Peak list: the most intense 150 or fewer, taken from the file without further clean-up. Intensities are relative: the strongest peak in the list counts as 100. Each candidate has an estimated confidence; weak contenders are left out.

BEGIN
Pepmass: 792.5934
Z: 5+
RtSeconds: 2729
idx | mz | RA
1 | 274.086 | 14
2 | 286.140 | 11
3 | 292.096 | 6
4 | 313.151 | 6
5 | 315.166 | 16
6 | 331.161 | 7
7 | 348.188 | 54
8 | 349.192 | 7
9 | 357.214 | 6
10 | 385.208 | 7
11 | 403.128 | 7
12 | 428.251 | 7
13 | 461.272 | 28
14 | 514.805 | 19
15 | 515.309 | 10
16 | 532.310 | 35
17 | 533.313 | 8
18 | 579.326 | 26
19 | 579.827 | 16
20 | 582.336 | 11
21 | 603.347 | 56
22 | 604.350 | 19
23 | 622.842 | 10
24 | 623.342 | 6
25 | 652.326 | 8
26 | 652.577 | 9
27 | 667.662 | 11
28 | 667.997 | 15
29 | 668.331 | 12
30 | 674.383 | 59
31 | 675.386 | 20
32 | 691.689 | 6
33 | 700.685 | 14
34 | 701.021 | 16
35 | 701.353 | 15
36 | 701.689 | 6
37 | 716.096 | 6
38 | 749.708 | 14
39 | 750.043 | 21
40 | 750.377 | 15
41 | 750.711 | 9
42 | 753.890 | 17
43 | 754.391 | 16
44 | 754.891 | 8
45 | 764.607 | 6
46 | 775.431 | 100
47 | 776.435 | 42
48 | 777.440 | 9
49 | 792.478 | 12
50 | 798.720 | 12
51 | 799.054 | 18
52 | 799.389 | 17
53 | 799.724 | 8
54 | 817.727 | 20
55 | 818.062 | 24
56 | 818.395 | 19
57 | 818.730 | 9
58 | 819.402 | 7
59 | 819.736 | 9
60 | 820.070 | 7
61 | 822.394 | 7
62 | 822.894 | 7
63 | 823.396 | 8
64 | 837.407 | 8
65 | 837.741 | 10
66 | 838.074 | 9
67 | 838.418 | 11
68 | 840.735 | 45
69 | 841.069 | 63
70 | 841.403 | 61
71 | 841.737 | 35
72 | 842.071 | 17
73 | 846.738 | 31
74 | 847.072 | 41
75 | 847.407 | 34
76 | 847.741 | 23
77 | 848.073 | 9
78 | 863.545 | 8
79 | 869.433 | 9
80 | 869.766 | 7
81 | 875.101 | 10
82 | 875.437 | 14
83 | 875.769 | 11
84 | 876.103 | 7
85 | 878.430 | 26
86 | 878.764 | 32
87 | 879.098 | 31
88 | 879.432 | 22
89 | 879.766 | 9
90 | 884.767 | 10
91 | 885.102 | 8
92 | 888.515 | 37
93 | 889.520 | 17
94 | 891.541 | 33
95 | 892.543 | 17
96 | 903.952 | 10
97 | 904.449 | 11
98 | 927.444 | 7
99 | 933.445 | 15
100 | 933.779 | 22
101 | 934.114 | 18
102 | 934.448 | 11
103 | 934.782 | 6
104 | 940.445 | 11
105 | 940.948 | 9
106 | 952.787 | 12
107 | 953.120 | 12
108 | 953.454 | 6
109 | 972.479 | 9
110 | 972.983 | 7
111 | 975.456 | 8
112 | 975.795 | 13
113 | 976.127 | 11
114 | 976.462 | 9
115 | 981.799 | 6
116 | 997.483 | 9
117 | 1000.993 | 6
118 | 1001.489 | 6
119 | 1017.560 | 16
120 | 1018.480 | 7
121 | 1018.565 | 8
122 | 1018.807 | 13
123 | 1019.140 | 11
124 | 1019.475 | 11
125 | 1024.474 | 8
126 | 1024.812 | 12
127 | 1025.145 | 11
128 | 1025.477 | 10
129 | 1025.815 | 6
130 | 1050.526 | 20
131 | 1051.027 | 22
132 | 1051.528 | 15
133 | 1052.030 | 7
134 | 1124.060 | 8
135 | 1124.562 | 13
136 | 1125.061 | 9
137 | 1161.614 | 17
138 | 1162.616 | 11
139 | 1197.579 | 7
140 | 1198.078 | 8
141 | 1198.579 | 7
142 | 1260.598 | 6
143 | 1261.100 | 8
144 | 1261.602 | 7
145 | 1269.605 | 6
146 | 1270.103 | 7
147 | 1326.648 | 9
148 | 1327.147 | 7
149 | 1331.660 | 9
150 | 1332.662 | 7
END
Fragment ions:
775.431	y8+
674.383	y7+
603.347	y6+
348.188	y3+
776.435	y8+ 13C
847.072	b22+++ 13C
888.515	y9+
532.310	y5+
847.407	b22+++ 13C2
891.541	b8+
846.738	b22+++
461.272	y4+
579.326	b10++
818.062	b21+++ 13C
847.741	b22+++ 13C3
933.779	b24+++ 13C
1051.027	b18++ 13C
750.043	b19+++ 13C
675.386	y7+ 13C
1050.526	b18++
817.727	b21+++
818.395	b21+++ 13C2
514.805	b9++
604.350	y6+ 13C
799.054	b20+++ 13C
934.114	b24+++ 13C2
892.543	b8+ 13C
889.520	y9+ 13C
799.389	b20+++ 13C2
753.890	b13++
1161.614	y12+
1017.560	y10+
579.827	b10++ 13C
701.021	b18+++ 13C
754.391	b13++ 13C
315.166	internal-ISN
701.353	b18+++ 13C2
1051.528	b18++ 13C2
933.445	b24+++
750.377	b19+++ 13C2
667.997	b17+++ 13C
274.086	internal-M(ox)GS-H2O
700.685	b18+++
749.708	b19+++
1124.562	b19++ 13C
1024.812	b27+++ 13C
668.331	b17+++ 13C2
798.720	b20+++
582.336	b5+
667.662	b17+++
934.448	b24+++ 13C3
904.449	b15++ 13C
1025.145	b27+++ 13C2
1162.616	y12+ 13C
515.309	b9++ 13C
903.952	b15++
1025.477	b27+++ 13C3
622.842	b11++
777.440	y8+ 13C2
972.479	b16++
818.730	b21+++ 13C3
750.711	b19+++ 13C3
1125.061	b19++ 13C2
1024.474	b27+++
533.313	y5+ 13C
1124.060	b19++
1018.565	y10+ 13C
1198.078	b20++ 13C
1261.100	b22-H2O++ 13C
799.724	b20+++ 13C3
863.545	a8+
754.891	b13++ 13C2
331.161	y3-NH3+
349.192	y3+ 13C
1052.030	b18++ 13C3
1261.602	b22-H2O++ 13C2
1198.579	b20++ 13C2
1197.579	b20++
1270.103	b22++ 13C
972.983	b16++ 13C
1001.489	b17++ 13C
292.096	internal-M(ox)GS
1269.605	b22++
623.342	b11++ 13C
1000.993	b17++
701.689	b18+++ 13C3
357.214	internal-ITAA
1260.598	b22-H2O++
313.151	internal-PNT
Peptide: RPNTIPLVHESFDWNHGVFM(ox)GSIM(ox)GSEITAAAISNK
Reliability: 99%
Mods: oxidation on M20 and oxidation on M24; Elemental formula: C174H268N48O54S2; Calculated mass: 3957.9142 Da; Precursor mass error: +4.1 ppm; Intensity explained: 66%; Backbone bonds with an ion: 23 of 35; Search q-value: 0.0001; Source protein: Phosphoenolpyruvate carboxykinase [GTP] (pckG, A3DJE3); Protein positions: 415-450; Taxon: Acetivibrio thermocellus; Order not fixed by the main ion series: R1-I5, P6-V8, F12-D13, W14-N15, I23-M24, G25-S26, S34-K36

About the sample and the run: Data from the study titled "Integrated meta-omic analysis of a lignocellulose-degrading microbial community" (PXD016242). A cellulose-degrading, methane-producing microbial consortium (SEM1b) enriched from a biogas reactor was grown on spruce cellulose and sampled over its life cycle at eight time points in triplicate flasks. Metaproteomics, with metatranscriptomics and metabolomics, was used to estimate absolute protein and RNA levels and protein-to-RNA ratios per population over time. Recorded for this sample: organism: SEM1b microbial consortium (Ruminiclostridium thermocellum, Coprothermobacter proteolyticus, Methanothermobacter thermautotrophicus and others); material: cells from culture; medium: spruce cellulose medium; time: 23 h. Digestion protease: trypsin. These are HCD spectra acquired on Q Exactive.